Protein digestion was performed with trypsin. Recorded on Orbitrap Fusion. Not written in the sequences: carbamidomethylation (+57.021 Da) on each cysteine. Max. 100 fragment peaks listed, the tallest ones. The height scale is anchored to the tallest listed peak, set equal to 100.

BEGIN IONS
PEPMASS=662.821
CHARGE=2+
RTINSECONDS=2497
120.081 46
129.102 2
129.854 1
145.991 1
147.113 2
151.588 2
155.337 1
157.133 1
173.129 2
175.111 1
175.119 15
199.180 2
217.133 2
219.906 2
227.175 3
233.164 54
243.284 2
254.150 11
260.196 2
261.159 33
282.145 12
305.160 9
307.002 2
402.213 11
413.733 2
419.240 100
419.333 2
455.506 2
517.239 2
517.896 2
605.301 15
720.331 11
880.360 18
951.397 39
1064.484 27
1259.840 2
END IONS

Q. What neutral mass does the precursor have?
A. The calculation (m/z − 1.00728) × 2 returns 1323.627 Da.

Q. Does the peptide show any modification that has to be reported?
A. None to report.

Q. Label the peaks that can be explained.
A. 419.240 -> y3, 233.164 -> a2, 120.081 -> imm F, 951.397 -> y8, 261.159 -> b2, 1064.484 -> y9, 880.360 -> y7, 175.119 -> y1, 720.331 -> b6, 402.213 -> y3-NH3, 305.160 -> y2-NH3, 227.175 -> internal LL, 517.239 -> y4-NH3, 199.180 -> internal LL-CO

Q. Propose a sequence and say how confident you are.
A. FLLACDADPFR
P(correct): 99%

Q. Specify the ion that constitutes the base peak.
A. m/z 419.240 is y3: the last 3 residues (PFR), charge 1+.

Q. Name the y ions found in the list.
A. y1, y3, y7, y8 and y9.

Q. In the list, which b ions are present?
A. b2 and b6.